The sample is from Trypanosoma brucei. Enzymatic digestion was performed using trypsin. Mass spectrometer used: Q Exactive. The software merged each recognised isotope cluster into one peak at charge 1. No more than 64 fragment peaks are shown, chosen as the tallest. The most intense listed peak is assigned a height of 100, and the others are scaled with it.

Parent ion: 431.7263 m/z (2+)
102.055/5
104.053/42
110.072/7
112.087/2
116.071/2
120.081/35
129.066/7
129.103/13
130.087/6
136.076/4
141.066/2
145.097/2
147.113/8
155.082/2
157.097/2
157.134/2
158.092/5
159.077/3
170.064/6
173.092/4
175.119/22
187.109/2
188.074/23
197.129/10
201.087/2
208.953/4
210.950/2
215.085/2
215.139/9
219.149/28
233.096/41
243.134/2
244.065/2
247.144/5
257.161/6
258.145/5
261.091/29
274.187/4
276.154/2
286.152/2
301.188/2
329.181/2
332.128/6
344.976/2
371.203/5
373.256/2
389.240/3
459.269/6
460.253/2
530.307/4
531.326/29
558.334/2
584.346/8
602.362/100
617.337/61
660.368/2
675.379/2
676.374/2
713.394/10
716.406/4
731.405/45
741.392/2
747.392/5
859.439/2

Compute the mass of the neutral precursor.
The expression (m/z − 1.00728) × 2 evaluates to 861.438 Da.

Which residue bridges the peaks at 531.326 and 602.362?
Measured gap 71.036 versus residue mass 71.037: a match to alanine (A).

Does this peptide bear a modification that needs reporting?
Negative.

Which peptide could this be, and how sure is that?
MEATGVVR, confident, 99%

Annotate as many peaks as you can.
602.362 y6, 731.405 y7, 104.053 imm(M), 233.096 a2, 531.326 y5, 261.091 b2, 175.119 y1, 129.103 int. GV-CO, 713.394 y7-H2O, 584.346 y6-H2O, 257.161 y2-NH3, 332.128 b3, 102.055 imm(E), 158.092 y1-NH3, 258.145 int. TGV, 173.092 int. AT, 274.187 y2, 159.077 int. TG, 329.181 int. ATGV, 201.087 int. EA, 145.097 int. AT-CO, 157.097 int. GV, 373.256 y3, 141.066 int. TG-H2O, 155.082 int. AT-H2O, 112.087 imm(R-NH3)

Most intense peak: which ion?
m/z 602.362 is identified as y6, representing the last 6 residues (ATGVVR), charge 1+.

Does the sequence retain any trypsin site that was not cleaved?
None present.